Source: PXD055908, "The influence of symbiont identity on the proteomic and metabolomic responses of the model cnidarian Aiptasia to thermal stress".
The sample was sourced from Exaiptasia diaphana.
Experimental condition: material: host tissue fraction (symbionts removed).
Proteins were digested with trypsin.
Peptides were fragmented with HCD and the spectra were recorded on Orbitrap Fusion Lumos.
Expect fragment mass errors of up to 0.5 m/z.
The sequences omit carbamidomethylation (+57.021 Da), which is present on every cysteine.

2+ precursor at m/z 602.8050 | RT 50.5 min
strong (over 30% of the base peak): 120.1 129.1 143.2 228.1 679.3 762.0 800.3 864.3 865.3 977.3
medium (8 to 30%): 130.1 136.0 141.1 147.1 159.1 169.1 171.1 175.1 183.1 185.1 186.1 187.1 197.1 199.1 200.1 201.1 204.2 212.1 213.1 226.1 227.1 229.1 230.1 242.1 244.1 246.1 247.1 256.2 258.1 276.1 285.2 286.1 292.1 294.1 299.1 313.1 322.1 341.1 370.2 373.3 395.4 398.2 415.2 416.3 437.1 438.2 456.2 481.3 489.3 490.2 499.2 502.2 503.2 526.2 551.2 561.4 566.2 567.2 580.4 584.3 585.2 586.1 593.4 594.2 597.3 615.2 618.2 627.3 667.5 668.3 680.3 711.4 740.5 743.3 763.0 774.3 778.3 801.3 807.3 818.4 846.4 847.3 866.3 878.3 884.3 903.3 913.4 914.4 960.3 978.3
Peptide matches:
  AGVLGQLEDM[Oxidation]R: 99%
Modifications: oxidation on M10; Calculated mass: 1203.5918 Da; Backbone bonds with an ion: 9 of 10; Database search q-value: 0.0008; Order not fixed by the main ion series: A1-G2
Labelled peaks:
* 129.1 = b2
* 175.1 = y1
* 228.1 = b3
* 322.1 = y2
* 341.1 = b4
* 398.2 = b5
* 437.1 = y3
* 526.2 = b6
* 566.2 = y4
* 679.3 = y5
* 680.3 = y5 iso1
* 807.3 = y6
* 846.4 = y7-18
* 864.3 = y7
* 865.3 = y7 iso1
* 977.3 = y8
* 978.3 = y8 iso1